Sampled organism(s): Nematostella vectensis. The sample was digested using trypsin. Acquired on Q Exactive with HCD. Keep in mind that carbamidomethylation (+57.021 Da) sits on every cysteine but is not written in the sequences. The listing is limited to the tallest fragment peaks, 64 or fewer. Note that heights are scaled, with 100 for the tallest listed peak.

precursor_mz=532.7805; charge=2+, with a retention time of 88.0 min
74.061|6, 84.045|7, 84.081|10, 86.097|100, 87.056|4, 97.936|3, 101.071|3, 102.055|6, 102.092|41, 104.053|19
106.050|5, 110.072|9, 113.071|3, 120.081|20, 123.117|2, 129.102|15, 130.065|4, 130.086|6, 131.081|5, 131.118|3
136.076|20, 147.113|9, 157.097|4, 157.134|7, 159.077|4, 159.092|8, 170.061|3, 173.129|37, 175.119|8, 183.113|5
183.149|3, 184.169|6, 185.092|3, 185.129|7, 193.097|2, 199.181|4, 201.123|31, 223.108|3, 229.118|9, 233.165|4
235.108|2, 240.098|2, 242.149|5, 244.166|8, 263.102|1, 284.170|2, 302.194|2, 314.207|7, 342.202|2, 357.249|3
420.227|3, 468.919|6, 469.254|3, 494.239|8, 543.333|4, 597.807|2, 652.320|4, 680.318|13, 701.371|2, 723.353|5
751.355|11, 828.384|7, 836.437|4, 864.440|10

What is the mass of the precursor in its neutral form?
1063.546 Da, the result of (m/z minus 1.00728) times 2.

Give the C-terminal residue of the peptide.
K (lysine).

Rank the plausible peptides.
LDLATMCLK
Probability correct: 90%

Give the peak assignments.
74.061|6 Imm-T, 84.045|7 unassigned, 84.081|10 Imm-K-NH3, 86.097|100 Imm-L/I, 87.056|4 unassigned, 97.936|3 unassigned, 101.071|3 unassigned, 102.055|6 unassigned, 102.092|41 unassigned, 104.053|19 Imm-M
106.050|5 unassigned, 110.072|9 unassigned, 113.071|3 unassigned, 120.081|20 unassigned, 123.117|2 unassigned, 129.102|15 y1-H2O, 130.065|4 unassigned, 130.086|6 y1-NH3, 131.081|5 unassigned, 131.118|3 unassigned
136.076|20 unassigned, 147.113|9 y1, 157.097|4 unassigned, 157.134|7 unassigned, 159.077|4 unassigned, 159.092|8 unassigned, 170.061|3 unassigned, 173.129|37 unassigned, 175.119|8 unassigned, 183.113|5 unassigned
183.149|3 unassigned, 184.169|6 unassigned, 185.092|3 unassigned, 185.129|7 unassigned, 193.097|2 unassigned, 199.181|4 unassigned, 201.123|31 a2, 223.108|3 unassigned, 229.118|9 b2, 233.165|4 unassigned
235.108|2 unassigned, 240.098|2 unassigned, 242.149|5 unassigned, 244.166|8 unassigned, 263.102|1 unassigned, 284.170|2 unassigned, 302.194|2 unassigned, 314.207|7 a3, 342.202|2 b3, 357.249|3 unassigned
420.227|3 y3, 468.919|6 unassigned, 469.254|3 unassigned, 494.239|8 unassigned, 543.333|4 unassigned, 597.807|2 unassigned, 652.320|4 y5, 680.318|13 unassigned, 701.371|2 unassigned, 723.353|5 y6
751.355|11 unassigned, 828.384|7 unassigned, 836.437|4 y7, 864.440|10 unassigned

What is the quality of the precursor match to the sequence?
Computed m/z 532.7776, giving +5.5 ppm error.

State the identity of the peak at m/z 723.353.
Peak m/z 723.353 -> y6: the last 6 residues (ATMCLK), charge 1+.